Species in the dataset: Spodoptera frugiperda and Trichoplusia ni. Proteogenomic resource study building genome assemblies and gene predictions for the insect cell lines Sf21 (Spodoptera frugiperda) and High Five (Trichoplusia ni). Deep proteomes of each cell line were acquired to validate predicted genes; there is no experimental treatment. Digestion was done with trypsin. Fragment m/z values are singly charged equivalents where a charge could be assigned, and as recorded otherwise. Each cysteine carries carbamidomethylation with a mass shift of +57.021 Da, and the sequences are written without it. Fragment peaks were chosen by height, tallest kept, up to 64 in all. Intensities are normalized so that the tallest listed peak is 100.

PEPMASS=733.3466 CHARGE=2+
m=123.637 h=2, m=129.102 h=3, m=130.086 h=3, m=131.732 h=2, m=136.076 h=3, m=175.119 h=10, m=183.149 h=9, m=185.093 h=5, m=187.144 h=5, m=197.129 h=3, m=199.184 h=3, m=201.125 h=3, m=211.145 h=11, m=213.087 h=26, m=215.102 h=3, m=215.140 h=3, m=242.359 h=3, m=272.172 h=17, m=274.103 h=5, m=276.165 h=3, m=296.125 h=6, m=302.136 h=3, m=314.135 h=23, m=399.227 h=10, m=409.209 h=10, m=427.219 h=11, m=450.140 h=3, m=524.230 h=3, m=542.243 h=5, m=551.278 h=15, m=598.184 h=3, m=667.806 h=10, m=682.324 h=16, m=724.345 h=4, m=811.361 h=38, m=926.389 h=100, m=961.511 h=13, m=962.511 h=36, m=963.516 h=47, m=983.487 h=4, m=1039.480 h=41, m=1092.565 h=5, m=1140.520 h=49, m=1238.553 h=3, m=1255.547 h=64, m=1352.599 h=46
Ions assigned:
- 175.119: y1 +R
- 276.165: y2 +T
- 551.278: y5 +STS
- 682.324: y6 +M
- 811.361: y7 +E
- 926.389: y8 +D
- 1039.480: y9 +I
- 1140.520: y10 +T
- 1255.547: y11 +D
- 1352.599: y12 +P
- 211.145: b2 +LP
- 427.219: b4 +DT
- 409.209: b4-H2O
- 183.149: a2
- 399.227: a4
- 724.345: p-H2O(2+)
- 185.093: internal PD-CO
- 187.144: internal TI-CO
- 197.129: internal TI-H2O
- 213.087: internal PD
- 215.140: internal TI
- 296.125: internal PDT-H2O
- 314.135: internal PDT
- 542.243: internal PDTID
Peptide: LPDTIDEMSTSTR 99%
Theoretical neutral mass: 1464.6766 Da; Matched intensity: 74%; Backbone bonds with an ion: 10 of 12; Measured neutral mass: 1464.679 Da